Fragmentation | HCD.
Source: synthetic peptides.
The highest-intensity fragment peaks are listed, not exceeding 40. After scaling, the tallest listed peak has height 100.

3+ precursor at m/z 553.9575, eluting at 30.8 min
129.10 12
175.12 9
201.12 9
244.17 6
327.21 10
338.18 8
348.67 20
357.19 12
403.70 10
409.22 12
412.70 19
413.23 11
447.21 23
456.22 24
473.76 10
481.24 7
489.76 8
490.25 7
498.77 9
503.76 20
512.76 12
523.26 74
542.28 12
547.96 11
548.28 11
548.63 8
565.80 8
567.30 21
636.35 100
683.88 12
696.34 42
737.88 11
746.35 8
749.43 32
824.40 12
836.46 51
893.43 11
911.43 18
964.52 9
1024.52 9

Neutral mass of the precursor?
Result 1658.851 Da; calc: (m/z − 1.00728) × 3.

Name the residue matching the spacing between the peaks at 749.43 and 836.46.
Between the peaks lies a gap of 87.03, matching serine (S), for which the residue mass is 87.03.

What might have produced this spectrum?
GARAGPGEQSLLNAYR
Confidence in the match: firm, 99%
Could also be: none in contention

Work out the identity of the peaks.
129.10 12 none
175.12 9 y1
201.12 9 int(SL)
244.17 6 none
327.21 10 none
338.18 8 y2
348.67 20 b8++
357.19 12 none
403.70 10 b9-H2O++
409.22 12 y3
412.70 19 b9++
413.23 11 b5
447.21 23 b10-H2O++
456.22 24 b10++
473.76 10 y8-H2O++
481.24 7 none
489.76 8 none
490.25 7 none
498.77 9 none
503.76 20 b11-H2O++
512.76 12 b11++
523.26 74 y4
542.28 12 none
547.96 11 prec-H2O+++
548.28 11 prec-NH3+++
548.63 8 none
565.80 8 none
567.30 21 b7
636.35 100 y5
683.88 12 none
696.34 42 b8
737.88 11 none
746.35 8 none
749.43 32 y6
824.40 12 b9
836.46 51 y7
893.43 11 b10-H2O
911.43 18 b10
964.52 9 y8
1024.52 9 b11